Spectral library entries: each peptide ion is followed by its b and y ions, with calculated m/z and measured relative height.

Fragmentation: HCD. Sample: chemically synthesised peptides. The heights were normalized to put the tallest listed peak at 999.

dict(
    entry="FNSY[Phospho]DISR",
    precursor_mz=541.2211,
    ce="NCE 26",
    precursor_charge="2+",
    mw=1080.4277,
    mz=np.array([175.119, 262.119, 262.151, 349.151, 375.235, 410.665, 467.687, 490.262, 707.207, 733.292, 820.324, 934.367]),
    h=np.array([60, 360, 160, 40, 110, 100, 170, 160, 20, 180, 999, 250]),
    ion=["y1", "b2", "y2", "b3", "y3", "y6^2", "y7^2", "y4", "b5", "y5", "y6", "y7"]
)

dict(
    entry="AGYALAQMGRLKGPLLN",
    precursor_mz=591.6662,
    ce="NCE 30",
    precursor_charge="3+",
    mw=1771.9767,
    mz=np.array([129.066, 133.061, 246.145, 292.129, 363.166, 456.282, 476.250, 484.306, 513.303, 547.287, 549.826, 613.856, 649.374, 705.916, 741.435, 822.966, 851.477, 967.605, 1098.645]),
    h=np.array([90, 360, 110, 579, 220, 50, 80, 40, 110, 50, 50, 180, 719, 949, 999, 230, 290, 100, 20]),
    ion=["b2", "y1", "y2", "b3", "b4", "y4", "b5", "y9^2", "y5", "b6", "y10^2", "y11^2", "y12^2", "y13^2", "y14^2", "y15^2", "y16^2", "y9", "y10"]
)

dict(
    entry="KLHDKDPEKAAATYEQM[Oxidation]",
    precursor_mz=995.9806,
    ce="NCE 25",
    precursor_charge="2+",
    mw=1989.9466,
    mz=np.array([294.112, 494.272, 737.394, 875.391, 913.458, 1254.567]),
    h=np.array([250, 250, 999, 250, 999, 500]),
    ion=["y2", "b4", "b6", "y15^2", "b16^2", "y11"]
)